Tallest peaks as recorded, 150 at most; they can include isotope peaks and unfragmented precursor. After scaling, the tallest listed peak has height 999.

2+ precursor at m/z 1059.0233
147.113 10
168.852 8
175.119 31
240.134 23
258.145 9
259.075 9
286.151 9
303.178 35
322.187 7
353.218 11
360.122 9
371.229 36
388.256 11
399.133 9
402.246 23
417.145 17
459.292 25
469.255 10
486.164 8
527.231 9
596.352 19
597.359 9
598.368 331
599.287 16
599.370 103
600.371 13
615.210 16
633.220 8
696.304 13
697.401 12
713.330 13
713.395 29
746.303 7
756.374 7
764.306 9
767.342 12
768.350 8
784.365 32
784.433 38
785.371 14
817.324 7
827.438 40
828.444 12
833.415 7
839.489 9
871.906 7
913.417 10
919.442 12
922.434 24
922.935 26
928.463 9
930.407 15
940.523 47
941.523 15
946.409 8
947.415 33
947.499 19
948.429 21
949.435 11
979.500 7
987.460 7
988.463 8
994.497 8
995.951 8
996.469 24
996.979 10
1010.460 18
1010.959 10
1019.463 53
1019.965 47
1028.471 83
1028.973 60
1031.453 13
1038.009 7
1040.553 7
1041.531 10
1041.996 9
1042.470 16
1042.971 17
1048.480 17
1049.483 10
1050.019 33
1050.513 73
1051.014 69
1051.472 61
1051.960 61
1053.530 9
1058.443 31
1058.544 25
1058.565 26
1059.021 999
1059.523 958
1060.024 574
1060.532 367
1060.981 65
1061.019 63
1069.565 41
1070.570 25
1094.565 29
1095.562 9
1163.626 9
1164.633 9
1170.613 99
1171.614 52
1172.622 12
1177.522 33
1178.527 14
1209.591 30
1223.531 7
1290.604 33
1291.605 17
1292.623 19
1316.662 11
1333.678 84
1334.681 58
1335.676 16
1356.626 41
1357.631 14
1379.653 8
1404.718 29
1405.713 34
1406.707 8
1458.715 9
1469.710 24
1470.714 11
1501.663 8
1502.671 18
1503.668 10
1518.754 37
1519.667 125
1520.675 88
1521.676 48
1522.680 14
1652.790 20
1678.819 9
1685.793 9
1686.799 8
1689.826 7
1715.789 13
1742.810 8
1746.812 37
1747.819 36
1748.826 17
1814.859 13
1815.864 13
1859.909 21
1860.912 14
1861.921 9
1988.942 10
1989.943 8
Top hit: KEIC[Nethylmaleimide]NAYTELNDPVVQR - 99%
Precursor error: +2.9 ppm; Share of listed intensity explained: 77%; Cleavages seen: 15 of 16; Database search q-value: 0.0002; Measured neutral mass: 2116.032 Da; Order not shown by the fragments: P13-V14
Peaks accounted for:
  175.119 y1
  240.134 b2-H2O
  258.145 b2
  286.151 y2-NH3
  303.178 y2
  353.218 b3-H2O
  371.229 b3
  402.246 y3
  527.231 internal-IC[Nethylmaleimide]NA
  598.368 y5
  599.287 b4
  599.370 y5 M+1
  600.371 y5 M+2
  696.304 b5-NH3
  713.330 b5
  713.395 y6
  756.374 a6
  767.342 b6-NH3
  768.350 b6-NH3 M+1
  784.365 b6
  785.371 b6 M+1
  827.438 y7
  828.444 y7 M+1
  930.407 b7-NH3
  940.523 y8
  941.523 y8 M+1
  1031.453 b8-NH3
  1048.480 b8
  1049.483 b8 M+1
  1050.019 precursor-H2O++
  1050.513 precursor-NH3++
  1051.014 precursor-NH3++ M+1
  1059.021 precursor++
  1059.523 precursor++ M+1
  1060.024 precursor++ M+2
  1060.532 precursor++ M+3
  1069.565 y9
  1070.570 y9 M+1
  1170.613 y10
  1171.614 y10 M+1
  1172.622 y10 M+2
  1177.522 b9
  1178.527 b9 M+1
  1290.604 b10
  1291.605 b10 M+1
  1333.678 y11
  1334.681 y11 M+1
  1335.676 y11 M+2
  1404.718 y12
  1405.713 y12 M+1
  1406.707 y12 M+2
  1501.663 b12-H2O
  1518.754 y13
  1519.667 b12
  1520.675 b12 M+1
  1521.676 b12 M+2
  1522.680 b12 M+3
  1715.789 b14
  1746.812 y14
  1747.819 y14 M+1
  1748.826 y14 M+2
  1814.859 b15
  1815.864 b15 M+1
  1859.909 y15
  1860.912 y15 M+1
  1861.921 y15 M+2
  1988.942 y16
  1989.943 y16 M+1

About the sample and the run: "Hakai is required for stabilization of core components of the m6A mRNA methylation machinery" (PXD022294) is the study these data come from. Origin (species): Drosophila melanogaster. Sample details: strain: S2R+; material: cells; silac mix: Hakai knockdown (heavy) vs lacZ control knockdown (light), forward. Cleavage enzyme: trypsin. Instrument used: Q Exactive Plus. Fragmentation used: HCD.